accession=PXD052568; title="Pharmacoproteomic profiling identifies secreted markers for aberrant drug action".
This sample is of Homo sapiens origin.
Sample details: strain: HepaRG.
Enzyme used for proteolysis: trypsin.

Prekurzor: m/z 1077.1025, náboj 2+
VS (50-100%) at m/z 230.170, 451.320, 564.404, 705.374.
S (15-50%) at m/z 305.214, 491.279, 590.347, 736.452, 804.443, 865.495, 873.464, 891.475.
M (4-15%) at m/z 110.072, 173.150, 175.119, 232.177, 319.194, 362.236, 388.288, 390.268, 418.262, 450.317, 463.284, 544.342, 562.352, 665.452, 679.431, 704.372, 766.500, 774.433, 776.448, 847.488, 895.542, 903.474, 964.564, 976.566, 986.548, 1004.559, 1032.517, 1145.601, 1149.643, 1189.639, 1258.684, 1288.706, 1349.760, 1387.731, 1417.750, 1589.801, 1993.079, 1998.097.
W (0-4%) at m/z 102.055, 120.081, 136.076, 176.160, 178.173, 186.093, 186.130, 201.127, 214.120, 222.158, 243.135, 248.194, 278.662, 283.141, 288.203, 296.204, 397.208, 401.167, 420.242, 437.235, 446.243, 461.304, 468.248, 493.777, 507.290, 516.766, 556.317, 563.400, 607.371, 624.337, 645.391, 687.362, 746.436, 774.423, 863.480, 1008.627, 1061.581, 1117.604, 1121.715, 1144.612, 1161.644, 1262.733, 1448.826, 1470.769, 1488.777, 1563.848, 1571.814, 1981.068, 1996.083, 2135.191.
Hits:
* [+304.2071]-GEVDVSLANVEGDLK[+304.2071], 99%
PTMs: a TMTpro tag on the N-terminus and a TMTpro tag on K15; Molecular formula: C81[13C]14H159N19[15N]4O32; Mass error: +1.5 ppm; Intensity explained: 68%; Bond coverage: 13 of 14; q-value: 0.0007; Protein: Neuroblast differentiation-associated protein AHNAK (AHNAK, Q09666); Location: 3235-3249; Measured neutral mass: 2152.190 Da; Residues the ladder does not order: A8-N9
What each peak is:
102.06  immonium E
214.12  int. NV
305.21  whole tag
362.24  b1
401.17  int. VEGD
451.32  y1
463.28  a2
491.28  b2
562.35  a3
564.40  y2
590.35  b3
679.43  y3
687.36  b4-H2O
705.37  b4
736.45  y4
776.45  a5
804.44  b5
847.49  y5-H2O
863.48  a6
865.50  y5
873.46  b6-H2O
891.48  b6
964.56  y6
976.57  a7
986.55  b7-H2O
1004.56  b7
1061.58  y7-NH3
1149.64  y8
1161.64  a9
1189.64  b9
1262.73  y9
1288.71  b10
1349.76  y10
1417.75  b11
1448.83  y11
1563.85  y12
1589.80  b13